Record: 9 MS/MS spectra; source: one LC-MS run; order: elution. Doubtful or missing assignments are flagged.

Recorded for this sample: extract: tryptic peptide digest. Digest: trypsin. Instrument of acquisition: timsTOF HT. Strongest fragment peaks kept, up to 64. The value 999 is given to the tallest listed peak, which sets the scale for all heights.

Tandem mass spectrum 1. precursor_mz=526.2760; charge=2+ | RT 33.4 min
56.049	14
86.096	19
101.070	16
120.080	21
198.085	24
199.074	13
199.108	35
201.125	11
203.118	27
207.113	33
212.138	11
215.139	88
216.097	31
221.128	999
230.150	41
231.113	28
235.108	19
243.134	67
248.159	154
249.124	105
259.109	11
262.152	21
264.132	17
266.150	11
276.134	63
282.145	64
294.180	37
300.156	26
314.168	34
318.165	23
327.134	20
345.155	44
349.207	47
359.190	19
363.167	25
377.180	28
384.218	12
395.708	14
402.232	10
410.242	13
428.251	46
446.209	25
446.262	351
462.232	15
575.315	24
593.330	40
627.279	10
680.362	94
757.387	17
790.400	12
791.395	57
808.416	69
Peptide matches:
1. IEAYLAQ(+0.98)SR, probability 45%
Precursor neutral mass: 1050.537 Da
Peak labels: 86.10 Imm-L/I, 215.14 a2, 243.13 b2, 262.15 y2, 314.17 b3, 462.23 y4, 575.32 y5, 790.40 b7

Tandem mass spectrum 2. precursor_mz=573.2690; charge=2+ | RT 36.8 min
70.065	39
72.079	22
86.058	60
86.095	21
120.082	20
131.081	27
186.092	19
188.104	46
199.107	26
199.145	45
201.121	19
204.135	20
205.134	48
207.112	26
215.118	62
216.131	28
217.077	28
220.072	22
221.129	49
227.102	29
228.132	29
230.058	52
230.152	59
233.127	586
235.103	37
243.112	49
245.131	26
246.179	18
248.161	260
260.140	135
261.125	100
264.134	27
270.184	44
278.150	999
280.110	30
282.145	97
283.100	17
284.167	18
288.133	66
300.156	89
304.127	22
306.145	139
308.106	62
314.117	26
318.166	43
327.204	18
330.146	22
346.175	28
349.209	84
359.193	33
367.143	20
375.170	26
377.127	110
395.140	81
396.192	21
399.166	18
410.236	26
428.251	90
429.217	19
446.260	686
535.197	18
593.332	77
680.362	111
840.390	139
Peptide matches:
1. (+57.02)-TFC(+57.02)SFPTTK, probability 70%
Precursor neutral mass: 1144.523 Da
Peak labels: 70.07 Imm-P, 120.08 Imm-F, 131.08 a1, 199.11 internal-PT, 215.12 y4-NH3 2+, 230.15 y2-H2O, 245.13 internal-FP, 248.16 y2, 278.15 a2, 280.11 internal-FC(+57.02)-CO, 282.15 internal-PTT-H2O, 288.13 b2-H2O, 300.16 internal-PTT, 306.15 b2, 308.11 internal-FC(+57.02), 346.18 internal-FPT, 349.21 y3, 377.13 internal-FC(+57.02)S-H2O, 395.14 internal-FC(+57.02)S, 428.25 y4-H2O, 446.26 y4, 535.20 b4-H2O, 593.33 y5, 680.36 y6, 840.39 y7

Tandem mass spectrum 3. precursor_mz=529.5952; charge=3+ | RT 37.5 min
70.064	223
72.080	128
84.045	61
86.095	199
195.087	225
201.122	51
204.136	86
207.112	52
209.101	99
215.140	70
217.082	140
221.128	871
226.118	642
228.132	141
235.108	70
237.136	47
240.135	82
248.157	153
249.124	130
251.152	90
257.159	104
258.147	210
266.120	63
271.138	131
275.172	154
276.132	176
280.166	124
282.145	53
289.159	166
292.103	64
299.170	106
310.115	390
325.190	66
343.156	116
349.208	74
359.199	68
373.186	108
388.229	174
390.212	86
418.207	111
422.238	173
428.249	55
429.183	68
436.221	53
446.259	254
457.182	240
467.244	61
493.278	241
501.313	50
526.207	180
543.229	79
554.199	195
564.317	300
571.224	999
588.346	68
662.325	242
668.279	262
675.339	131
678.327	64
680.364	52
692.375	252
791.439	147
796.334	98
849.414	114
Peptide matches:
1. GHDFNPQVQAAFQK, probability 99%
Monoisotopic mass: 1585.7637 Da
Error: +0.0 ppm
Precursor neutral mass: 1585.764 Da
Peak labels: 70.06 Imm-P, 72.08 Imm-V, 84.05 Imm-Q-NH3, 195.09 b2, 226.12 internal-PQ, 228.13 internal-QV, 257.16 y2-H2O, 258.15 y2-NH3, 271.14 internal-QAA, 275.17 y2, 276.13 internal-FQ, 292.10 b3-H2O, 299.17 internal-VQA, 310.12 b3, 418.21 internal-QAAF, 422.24 y3, 457.18 b4, 493.28 y4, 543.23 a5, 554.20 b5-NH3, 564.32 y5, 571.22 b5, 668.28 b6, 675.34 y6-NH3, 692.38 y6, 791.44 y7, 796.33 b7

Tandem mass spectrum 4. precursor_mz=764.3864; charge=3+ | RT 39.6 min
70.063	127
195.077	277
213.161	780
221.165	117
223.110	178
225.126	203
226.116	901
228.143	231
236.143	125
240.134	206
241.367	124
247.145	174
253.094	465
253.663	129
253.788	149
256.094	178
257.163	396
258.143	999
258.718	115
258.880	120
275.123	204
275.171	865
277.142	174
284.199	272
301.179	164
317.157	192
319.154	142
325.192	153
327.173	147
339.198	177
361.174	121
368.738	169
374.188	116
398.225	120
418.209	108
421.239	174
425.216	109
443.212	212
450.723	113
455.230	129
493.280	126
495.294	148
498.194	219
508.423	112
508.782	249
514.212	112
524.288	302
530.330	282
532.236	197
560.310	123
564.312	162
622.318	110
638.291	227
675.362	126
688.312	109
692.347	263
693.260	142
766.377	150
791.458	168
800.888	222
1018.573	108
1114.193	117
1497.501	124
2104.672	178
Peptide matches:
1. VLAHHFGHDFNPQVQAAFQK, probability 80%
Precursor neutral mass: 2290.137 Da
Peak labels: 213.16 b2, 247.15 y4 2+, 257.16 y2-H2O, 258.14 y2-NH3, 275.17 y2, 284.20 b3, 418.21 internal-QAAF, 493.28 y4, 508.78 y9 2+, 524.29 internal-PQVQA, 564.31 y5

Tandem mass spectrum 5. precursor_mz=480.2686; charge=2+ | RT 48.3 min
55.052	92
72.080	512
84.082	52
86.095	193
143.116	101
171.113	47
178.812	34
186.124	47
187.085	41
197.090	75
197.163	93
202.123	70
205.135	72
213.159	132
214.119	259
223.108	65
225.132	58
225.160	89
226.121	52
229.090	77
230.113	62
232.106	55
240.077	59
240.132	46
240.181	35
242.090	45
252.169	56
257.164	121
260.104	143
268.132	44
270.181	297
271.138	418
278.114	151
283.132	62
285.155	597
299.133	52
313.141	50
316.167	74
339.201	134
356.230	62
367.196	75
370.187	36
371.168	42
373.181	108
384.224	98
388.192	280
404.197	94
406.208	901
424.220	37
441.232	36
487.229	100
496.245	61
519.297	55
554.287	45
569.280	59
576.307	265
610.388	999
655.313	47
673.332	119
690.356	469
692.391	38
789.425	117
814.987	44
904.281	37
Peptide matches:
1. GLVNGLW(+15.99)GK, probability 75%
Precursor neutral mass: 958.523 Da
Peak labels: 72.08 Imm-V, 84.08 Imm-K-NH3, 86.10 Imm-L/I, 143.12 a2, 171.11 b2, 186.12 y2-H2O, 252.17 b3-H2O, 270.18 b3, 271.14 internal-VNG, 285.16 internal-NGL, 356.23 a4, 367.20 b4-NH3, 384.22 b4, 406.21 y3, 424.22 b5-NH3, 487.23 internal-NGLW(+15.99), 519.30 y4, 576.31 y5, 673.33 y6-NH3, 690.36 y6, 789.43 y7

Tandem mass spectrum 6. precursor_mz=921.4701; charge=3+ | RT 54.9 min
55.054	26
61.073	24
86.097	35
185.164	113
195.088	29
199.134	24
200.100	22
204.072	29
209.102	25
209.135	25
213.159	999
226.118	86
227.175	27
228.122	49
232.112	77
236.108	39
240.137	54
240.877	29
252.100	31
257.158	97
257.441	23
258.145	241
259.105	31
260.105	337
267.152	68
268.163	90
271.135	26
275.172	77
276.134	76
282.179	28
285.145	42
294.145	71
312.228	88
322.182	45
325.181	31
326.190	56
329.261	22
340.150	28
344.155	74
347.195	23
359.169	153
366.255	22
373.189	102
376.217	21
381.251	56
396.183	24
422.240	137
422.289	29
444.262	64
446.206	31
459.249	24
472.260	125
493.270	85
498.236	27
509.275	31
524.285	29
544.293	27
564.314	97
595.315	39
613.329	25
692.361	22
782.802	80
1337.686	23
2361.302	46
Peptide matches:
1. VLVC(+57.02)VLAHHFGHDFNPQVQAAFQK, probability 90%
Monoisotopic mass: 2761.3911 Da
Error: -1.0 ppm
Precursor neutral mass: 2761.388 Da
Peak labels: 86.10 Imm-L/I, 185.16 a2, 195.09 internal-GH, 209.10 internal-AH, 213.16 b2, 226.12 internal-PQ, 232.11 internal-VC(+57.02)-CO, 258.15 y2-NH3, 260.11 internal-VC(+57.02), 275.17 y2, 276.13 internal-FQ, 312.23 b3, 359.17 internal-FNP, 373.19 internal-LVC(+57.02), 422.24 y3, 444.26 a4, 459.25 internal-LAHH, 472.26 b4, 493.27 y4, 524.29 internal-PQVQA, 564.31 y5

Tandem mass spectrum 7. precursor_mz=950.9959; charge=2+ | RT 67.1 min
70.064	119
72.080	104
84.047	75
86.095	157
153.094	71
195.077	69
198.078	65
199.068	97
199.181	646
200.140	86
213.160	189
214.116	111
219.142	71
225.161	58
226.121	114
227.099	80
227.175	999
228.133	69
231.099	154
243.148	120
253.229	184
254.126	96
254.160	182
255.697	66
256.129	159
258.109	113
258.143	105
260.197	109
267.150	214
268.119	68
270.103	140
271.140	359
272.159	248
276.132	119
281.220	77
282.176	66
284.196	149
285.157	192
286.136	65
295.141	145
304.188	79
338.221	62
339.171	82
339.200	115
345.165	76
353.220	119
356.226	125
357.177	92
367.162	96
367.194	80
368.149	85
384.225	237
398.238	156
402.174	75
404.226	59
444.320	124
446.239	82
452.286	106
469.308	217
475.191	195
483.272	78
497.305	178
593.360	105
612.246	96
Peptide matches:
1. LLGNVLVC(+57.02)VLAHHFGHD, probability 55%
Precursor neutral mass: 1899.977 Da
Peak labels: 72.08 Imm-V, 86.10 Imm-L/I, 199.18 a2, 227.18 b2, 271.14 internal-GNV, 284.20 b3, 384.23 internal-LGNV, 398.24 b4, 469.31 a5, 475.19 y4, 497.31 b5, 593.36 b6-NH3, 612.25 y5

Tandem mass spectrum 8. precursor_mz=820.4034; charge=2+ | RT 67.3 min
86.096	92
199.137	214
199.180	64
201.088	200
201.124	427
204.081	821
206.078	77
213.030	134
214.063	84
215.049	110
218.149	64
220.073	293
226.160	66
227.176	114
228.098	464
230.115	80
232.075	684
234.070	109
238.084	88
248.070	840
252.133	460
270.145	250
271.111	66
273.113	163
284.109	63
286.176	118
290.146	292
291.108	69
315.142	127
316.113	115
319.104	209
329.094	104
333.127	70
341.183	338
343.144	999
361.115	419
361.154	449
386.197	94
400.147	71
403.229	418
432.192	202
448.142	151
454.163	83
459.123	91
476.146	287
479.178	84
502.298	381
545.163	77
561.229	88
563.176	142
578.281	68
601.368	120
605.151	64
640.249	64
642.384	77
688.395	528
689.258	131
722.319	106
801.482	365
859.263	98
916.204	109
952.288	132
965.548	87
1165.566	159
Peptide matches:
1. LSC(+57.02)AEDYLSVVLN(+0.98)R, probability 99%
Monoisotopic mass: 1638.7923 Da
Error: -0.0 ppm
Species: Felis catus
Precursor neutral mass: 1638.792 Da
Peak labels: 86.10 Imm-L/I, 201.12 b2, 286.18 internal-SVV, 290.15 y2, 316.11 internal-AED, 319.10 internal-SC(+57.02)A, 343.14 b3-H2O, 361.12 internal-C(+57.02)AE, 361.15 b3, 403.23 y3, 432.19 b4, 476.15 internal-C(+57.02)AED, 479.18 internal-AEDY, 502.30 y4, 561.23 b5, 601.37 y5, 688.40 y6, 801.48 y7

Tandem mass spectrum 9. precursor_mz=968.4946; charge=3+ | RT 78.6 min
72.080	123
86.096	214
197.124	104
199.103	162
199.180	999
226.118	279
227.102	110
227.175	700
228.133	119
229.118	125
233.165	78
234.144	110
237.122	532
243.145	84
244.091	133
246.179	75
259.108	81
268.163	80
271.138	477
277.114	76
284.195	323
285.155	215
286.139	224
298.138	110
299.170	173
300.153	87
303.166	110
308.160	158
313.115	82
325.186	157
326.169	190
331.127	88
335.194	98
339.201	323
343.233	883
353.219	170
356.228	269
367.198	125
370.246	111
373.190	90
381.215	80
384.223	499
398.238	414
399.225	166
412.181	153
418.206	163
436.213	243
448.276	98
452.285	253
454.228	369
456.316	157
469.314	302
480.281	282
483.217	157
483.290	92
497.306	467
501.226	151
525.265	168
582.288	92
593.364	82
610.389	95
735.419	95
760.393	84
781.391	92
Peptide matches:
1. LLGNVLVC(+57.02)VLAHHFGHDFNPQVQAAF, probability 90%
Monoisotopic mass: 2902.4701 Da
Error: -2.8 ppm
Precursor neutral mass: 2902.462 Da
Peak labels: 72.08 Imm-V, 86.10 Imm-L/I, 199.18 a2, 227.18 b2, 237.12 y2, 271.14 internal-GNV, 284.20 b3, 285.16 internal-LGN, 299.17 internal-VQA, 308.16 y3, 325.19 internal-PQV, 370.25 a4, 373.19 internal-LVC(+57.02), 381.22 b4-NH3, 384.22 internal-LGNV, 398.24 b4, 418.21 y4-H2O, 436.21 y4, 469.31 a5, 480.28 b5-NH3, 497.31 b5, 593.36 b6-NH3, 610.39 b6, 760.39 y7